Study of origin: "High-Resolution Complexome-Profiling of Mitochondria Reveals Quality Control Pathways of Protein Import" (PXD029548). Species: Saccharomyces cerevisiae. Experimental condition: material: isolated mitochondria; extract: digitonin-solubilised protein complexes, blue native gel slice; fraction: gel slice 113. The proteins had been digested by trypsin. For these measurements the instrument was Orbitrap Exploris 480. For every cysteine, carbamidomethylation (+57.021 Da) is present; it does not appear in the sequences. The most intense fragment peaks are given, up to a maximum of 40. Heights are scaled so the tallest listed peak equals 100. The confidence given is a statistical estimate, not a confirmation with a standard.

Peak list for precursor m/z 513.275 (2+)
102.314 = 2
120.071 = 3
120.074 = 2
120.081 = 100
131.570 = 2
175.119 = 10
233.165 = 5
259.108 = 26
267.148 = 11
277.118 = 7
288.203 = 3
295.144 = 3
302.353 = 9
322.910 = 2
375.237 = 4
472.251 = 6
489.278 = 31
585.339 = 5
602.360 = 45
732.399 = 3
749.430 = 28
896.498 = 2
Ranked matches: {"[+42.0106]-SFFLNSLR": "99%"}
Molecular formula: C48H72N12O13 | Calculated mass: 1024.5342 Da | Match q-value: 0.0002 | Order taken from the database: none
Fragment matches:
102.314 = 2 "unassigned"
120.071 = 3 "unassigned"
120.074 = 2 "unassigned"
120.081 = 100 "immonium F"
131.570 = 2 "unassigned"
175.119 = 10 "y1"
233.165 = 5 "unassigned"
259.108 = 26 "b2-H2O"
267.148 = 11 "int. FF-CO"
277.118 = 7 "b2"
288.203 = 3 "y2"
295.144 = 3 "int. FF"
302.353 = 9 "unassigned"
322.910 = 2 "unassigned"
375.237 = 4 "y3"
472.251 = 6 "y4-NH3"
489.278 = 31 "y4"
585.339 = 5 "y5-NH3"
602.360 = 45 "y5"
732.399 = 3 "y6-NH3"
749.430 = 28 "y6"
896.498 = 2 "y7"